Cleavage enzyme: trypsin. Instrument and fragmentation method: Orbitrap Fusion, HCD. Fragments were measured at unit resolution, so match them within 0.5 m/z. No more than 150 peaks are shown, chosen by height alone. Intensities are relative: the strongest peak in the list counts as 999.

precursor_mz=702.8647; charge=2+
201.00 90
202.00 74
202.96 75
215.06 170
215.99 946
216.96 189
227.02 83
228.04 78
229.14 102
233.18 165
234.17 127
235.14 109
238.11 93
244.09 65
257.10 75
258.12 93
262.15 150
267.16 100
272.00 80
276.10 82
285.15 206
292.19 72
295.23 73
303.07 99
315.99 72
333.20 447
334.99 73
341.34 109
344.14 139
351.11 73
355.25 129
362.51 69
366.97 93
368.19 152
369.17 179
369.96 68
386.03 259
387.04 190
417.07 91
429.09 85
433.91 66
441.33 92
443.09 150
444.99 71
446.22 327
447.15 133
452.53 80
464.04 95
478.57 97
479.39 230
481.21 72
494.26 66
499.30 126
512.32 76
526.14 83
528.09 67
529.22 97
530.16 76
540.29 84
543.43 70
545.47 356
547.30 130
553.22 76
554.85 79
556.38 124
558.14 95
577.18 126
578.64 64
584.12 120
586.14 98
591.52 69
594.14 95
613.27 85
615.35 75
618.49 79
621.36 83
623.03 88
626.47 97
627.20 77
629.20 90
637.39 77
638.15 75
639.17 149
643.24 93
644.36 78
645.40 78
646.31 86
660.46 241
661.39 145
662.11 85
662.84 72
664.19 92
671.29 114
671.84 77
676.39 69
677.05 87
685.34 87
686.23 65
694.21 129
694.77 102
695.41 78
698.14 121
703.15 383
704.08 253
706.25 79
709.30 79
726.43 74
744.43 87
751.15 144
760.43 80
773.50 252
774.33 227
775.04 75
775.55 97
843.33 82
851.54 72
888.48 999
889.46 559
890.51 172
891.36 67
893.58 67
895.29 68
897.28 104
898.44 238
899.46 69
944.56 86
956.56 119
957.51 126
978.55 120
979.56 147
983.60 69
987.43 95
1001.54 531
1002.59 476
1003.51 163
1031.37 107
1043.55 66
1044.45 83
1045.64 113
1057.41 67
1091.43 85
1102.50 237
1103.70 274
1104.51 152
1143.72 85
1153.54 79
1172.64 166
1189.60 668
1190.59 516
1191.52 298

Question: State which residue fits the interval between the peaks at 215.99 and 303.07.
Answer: The observed gap, 87.08, agrees with the residue mass of serine (S), 87.03.

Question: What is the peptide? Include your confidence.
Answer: NTSTIDLDVIGEK
How sure: very high

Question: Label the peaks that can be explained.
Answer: 215.99 b2, 258.12 y2-18, 276.10 y2, 285.15 b3-18, 303.07 b3, 333.20 y3, 446.22 y4, 447.15 y4 M+1, 499.30 b5-18, 545.47 y5, 615.35 b6-17, 660.46 y6, 773.50 y7, 843.33 b8-17, 888.48 y8, 889.46 y8 M+1, 983.60 y9-18, 1001.54 y9, 1172.64 y11-17, 1189.60 y11, 1190.59 y11 M+1

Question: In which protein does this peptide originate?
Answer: Peroxisomal fatty acid beta-oxidation multifunctional protein AIM1 (AIM1, Q9ZPI6), residues 423 to 435 (shared; other genes: 1).